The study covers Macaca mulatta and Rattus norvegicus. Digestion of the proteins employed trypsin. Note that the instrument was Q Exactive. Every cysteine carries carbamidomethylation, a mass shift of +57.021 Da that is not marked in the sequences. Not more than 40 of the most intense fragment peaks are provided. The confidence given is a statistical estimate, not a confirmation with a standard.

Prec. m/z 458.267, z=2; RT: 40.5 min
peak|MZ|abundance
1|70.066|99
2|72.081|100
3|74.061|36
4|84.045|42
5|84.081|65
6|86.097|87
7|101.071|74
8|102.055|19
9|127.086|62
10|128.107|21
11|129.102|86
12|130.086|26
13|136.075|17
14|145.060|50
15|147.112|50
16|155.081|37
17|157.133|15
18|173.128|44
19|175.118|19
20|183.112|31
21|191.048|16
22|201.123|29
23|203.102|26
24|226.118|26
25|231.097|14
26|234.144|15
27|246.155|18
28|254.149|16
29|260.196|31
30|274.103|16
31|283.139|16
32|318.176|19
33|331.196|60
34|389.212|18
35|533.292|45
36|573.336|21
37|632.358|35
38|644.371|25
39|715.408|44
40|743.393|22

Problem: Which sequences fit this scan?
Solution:
  VTAAALAGNK 99%

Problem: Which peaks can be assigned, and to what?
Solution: imm(V) 72.08 | imm(L/I) 86.10 | y1-H2O 129.10 | imm(K-NH3) 84.08 | y1 147.11 | a2 173.13 | y8 715.41 | imm(T) 74.06 | b2-H2O 183.11 | b2 201.12 | y1-NH3 130.09 | y7 644.37 | y6 573.34 | y3 318.18 | y4 389.21 | b3-H2O 254.15

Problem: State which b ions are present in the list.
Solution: b2.

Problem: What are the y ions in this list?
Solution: y1, y3, y4, y6, y7 and y8.

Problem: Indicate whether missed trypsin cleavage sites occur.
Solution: None present.

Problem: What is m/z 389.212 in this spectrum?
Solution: m/z 389.212 is y4: the last 4 residues (AGNK), charge 1+.